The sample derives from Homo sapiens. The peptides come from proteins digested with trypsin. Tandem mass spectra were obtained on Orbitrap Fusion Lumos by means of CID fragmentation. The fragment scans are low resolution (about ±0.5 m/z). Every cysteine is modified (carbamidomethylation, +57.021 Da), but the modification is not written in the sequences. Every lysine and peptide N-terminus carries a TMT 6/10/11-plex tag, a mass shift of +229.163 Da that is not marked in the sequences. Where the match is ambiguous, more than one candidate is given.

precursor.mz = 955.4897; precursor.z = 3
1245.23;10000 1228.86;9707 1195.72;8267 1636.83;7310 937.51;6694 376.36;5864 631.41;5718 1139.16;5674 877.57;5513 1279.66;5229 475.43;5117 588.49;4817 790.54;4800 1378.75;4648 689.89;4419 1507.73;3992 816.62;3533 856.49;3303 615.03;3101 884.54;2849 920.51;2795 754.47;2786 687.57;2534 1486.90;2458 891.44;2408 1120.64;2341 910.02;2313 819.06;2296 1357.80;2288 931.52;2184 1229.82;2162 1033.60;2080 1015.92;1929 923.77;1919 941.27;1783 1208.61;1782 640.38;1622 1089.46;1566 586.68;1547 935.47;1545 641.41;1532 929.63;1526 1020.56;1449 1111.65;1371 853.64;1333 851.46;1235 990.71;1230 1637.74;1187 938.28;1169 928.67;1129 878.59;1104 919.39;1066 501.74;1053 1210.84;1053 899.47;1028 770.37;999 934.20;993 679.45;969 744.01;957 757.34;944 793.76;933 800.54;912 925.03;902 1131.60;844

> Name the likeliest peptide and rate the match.
M(ox)EPNDSTSTAVEEPDSLEVLVK, 0.99

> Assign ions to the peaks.
- 1228.86: y9
- 1195.72: b20(2+)
- 1636.83: b13
- 376.36: y1
- 1139.16: b19(2+)
- 1279.66: b10
- 475.43: y2
- 588.49: y3
- 1378.75: b11
- 689.89: b11(2+)
- 1507.73: b12
- 816.62: y5
- 615.03: y9(2+)
- 754.47: b12(2+)
- 687.57: y4
- 1486.90: y11
- 891.44: a6
- 819.06: b13(2+)
- 1357.80: y10
- 1229.82: y9 M+1
- 1208.61: b9
- 1089.46: b18(2+) or b8-H2O
- 929.63: y6
- 1020.56: b7
- 1637.74: b13 M+1
- 919.39: b6
- 1210.84: y9-H2O
- 679.45: y10(2+)
- 744.01: y11(2+)
- 793.76: y12(2+)
- 925.03: b15(2+)

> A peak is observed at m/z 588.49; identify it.
m/z 588.49 corresponds to y3, i.e. the last 3 residues (LVK), charge 1+.

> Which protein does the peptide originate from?
Large proline-rich protein BAG6 (BAG6, P46379), residues 1 to 22.